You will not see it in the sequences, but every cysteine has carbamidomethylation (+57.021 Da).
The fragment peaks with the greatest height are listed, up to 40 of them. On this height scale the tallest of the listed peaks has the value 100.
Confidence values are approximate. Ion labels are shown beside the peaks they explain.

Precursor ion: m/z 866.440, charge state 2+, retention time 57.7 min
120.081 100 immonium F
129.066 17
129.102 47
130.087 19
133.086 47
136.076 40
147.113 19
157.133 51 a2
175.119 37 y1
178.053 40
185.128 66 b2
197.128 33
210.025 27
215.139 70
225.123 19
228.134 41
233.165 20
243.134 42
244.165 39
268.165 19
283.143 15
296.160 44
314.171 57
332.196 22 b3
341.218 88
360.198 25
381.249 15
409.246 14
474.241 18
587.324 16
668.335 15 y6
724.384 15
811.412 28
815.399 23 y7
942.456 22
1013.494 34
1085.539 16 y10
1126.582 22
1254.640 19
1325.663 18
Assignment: AIFLSDGNVFTTGFSR (0.90)
Matched intensity: 25% | Neutral mass: 1730.865 Da
Probable co-eluting peptide: EIALVQMADATQAQLAMSHLNGQR, charge 3, m/z 866.10; its peaks: b2 243.134, b3 314.171, y3 360.198, y4 474.241, y5 587.324, y6 724.384, y7 811.412, y8 942.456, y9 1013.494, y10 1126.582, y11 1254.640

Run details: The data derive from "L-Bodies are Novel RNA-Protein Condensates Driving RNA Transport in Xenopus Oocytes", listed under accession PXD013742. The sample analysed here came from Xenopus laevis. The digestion used trypsin. Tandem mass spectra were obtained on Q Exactive.